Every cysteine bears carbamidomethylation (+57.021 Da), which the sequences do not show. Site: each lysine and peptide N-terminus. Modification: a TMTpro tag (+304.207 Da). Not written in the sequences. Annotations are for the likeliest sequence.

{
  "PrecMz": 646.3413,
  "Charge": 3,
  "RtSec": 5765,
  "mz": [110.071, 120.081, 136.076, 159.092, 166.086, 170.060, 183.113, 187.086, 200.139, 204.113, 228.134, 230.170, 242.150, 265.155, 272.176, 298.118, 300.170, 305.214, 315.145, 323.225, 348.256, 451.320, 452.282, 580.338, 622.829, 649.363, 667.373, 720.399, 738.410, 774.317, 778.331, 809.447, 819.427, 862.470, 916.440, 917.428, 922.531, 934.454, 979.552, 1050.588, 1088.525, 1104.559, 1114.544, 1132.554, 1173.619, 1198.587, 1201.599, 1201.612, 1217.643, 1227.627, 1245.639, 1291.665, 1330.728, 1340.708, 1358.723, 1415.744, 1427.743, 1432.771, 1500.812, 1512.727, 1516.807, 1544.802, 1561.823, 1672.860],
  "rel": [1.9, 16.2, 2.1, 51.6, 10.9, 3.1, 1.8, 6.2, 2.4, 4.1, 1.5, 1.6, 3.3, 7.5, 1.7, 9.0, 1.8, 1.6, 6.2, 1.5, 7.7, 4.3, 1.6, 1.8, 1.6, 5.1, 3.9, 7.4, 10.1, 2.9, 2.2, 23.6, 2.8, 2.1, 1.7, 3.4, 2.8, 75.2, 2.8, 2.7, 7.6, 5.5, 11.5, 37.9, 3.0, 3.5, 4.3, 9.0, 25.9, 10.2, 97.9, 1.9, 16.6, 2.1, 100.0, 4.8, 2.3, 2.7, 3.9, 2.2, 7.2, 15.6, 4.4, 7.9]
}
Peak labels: 166.086: y1 | 265.155: y2 | 819.427: b4 | 934.454: b5 | 1132.554: b7 | 1245.639: b8 | 1358.723: b9 | 1544.802: b10 | 1672.860: b11 | 916.440: b5-H2O | 917.428: b5-NH3 | 1114.544: b7-H2O | 1227.627: b8-H2O | 1340.708: b9-H2O | 1104.559: a7 | 1217.643: a8 | 1330.728: a9 | 1516.807: a10 | 200.139: internal QV-CO | 228.134: internal QV | 272.176: internal LW-CO | 300.170: internal LW | 315.145: internal WQ | 120.081: imm(F) | 159.092: imm(W) | 305.214: intact tag
Call: NRDEDPTLLWQVF - confident
Molecular formula: C82[13C]7H134N20[15N]2O26; Theoretical neutral mass: 1936.0015 Da; Explained intensity: 76%; Bonds covered: 8 of 12; Species: Rattus norvegicus; Termini: one end was not made by the enzyme; Order taken from the database: N1-E4, P6-T7

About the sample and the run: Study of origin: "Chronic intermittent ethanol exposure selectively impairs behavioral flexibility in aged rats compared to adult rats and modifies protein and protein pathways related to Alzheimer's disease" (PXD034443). Organism(s): Rattus norvegicus. Experimental condition: material: hippocampus; time: aged (70 weeks old at start); tmt mix: ethanol gavage and water gavage rats; fraction: 23. Proteins were cut into peptides with trypsin. The peptides were measured on Q Exactive HF.